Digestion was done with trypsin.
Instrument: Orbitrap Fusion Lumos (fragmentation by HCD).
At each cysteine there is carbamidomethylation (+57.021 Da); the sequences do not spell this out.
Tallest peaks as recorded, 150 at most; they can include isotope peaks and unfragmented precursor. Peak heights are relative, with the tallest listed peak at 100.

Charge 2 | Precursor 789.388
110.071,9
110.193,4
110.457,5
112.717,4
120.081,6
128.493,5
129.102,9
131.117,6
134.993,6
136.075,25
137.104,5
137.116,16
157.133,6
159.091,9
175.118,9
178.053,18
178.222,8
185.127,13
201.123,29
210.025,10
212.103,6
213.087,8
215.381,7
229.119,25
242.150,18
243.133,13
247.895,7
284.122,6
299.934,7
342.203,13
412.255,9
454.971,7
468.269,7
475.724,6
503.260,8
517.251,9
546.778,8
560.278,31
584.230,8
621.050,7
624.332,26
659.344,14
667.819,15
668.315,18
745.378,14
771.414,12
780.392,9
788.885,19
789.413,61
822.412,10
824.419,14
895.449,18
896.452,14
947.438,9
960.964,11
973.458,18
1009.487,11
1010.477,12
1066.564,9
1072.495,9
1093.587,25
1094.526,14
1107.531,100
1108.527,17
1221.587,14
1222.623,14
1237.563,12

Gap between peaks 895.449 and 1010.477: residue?
The residue matching the gap of 115.028 is aspartate (D), residue mass 115.027.

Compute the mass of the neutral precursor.
1576.761 Da, the result of (m/z minus 1.00728) times 2.

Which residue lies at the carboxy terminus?
Arginine, written R.

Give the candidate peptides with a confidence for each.
1. DILEPDAAEPDVQR[Label:13C(6)15N(4)] 0.99

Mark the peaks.
ion	m/z
y10	1107.531
a2	201.123
y5	624.332
b2	229.119
y8	895.449
y10 13C	1108.527
y7	824.419
y8 13C	896.452
b3	342.203
y1	185.127
y9	1010.477
precursor-H2O(2+)	780.392
y3	412.255
internal PDA	284.122

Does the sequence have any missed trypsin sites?
Zero missed sites.

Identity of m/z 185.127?
What appears at m/z 185.127 is y1, namely the last residue (R), charge 1+.

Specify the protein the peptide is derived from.
Gasdermin-D (GSDMD, P57764), residues 63 to 76.

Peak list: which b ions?
b2 and b3.